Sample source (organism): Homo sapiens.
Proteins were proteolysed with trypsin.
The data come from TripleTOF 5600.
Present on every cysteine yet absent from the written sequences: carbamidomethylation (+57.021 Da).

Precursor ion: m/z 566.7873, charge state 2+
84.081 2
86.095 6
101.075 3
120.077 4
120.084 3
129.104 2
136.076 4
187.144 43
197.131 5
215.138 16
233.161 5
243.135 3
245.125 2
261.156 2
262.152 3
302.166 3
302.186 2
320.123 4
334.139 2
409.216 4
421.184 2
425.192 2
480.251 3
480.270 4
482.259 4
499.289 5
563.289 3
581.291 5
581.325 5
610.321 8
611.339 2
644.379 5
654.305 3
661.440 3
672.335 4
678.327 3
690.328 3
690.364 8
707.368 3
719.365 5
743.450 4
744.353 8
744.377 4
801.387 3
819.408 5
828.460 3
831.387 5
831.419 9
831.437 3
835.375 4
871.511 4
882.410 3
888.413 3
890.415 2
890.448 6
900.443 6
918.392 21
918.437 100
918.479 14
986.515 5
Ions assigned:
- y_2, 262.152
- y_3, 409.216
- y_4, 480.251
- y_5, 581.291
- y_6, 744.377
- y_7, 831.387
- y_8, 918.437
- b_2, 215.138
- b_3, 302.166
- y_2-NH3, 245.125
- y_5-H2O, 563.289
- b_2-H2O, 197.131
- a_2, 187.144
- imm. L/I, 86.095
- imm. F, 120.077
- imm. Y, 136.076
Ranking:
* TISSYTAFSR - very strong, 99%
Modified residues: none
Molecular formula: C50H77N13O17
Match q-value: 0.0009
Protein: Pre-mRNA-processing-splicing factor 8 (PRPF8, Q6P2Q9)
Residues: 1926-1935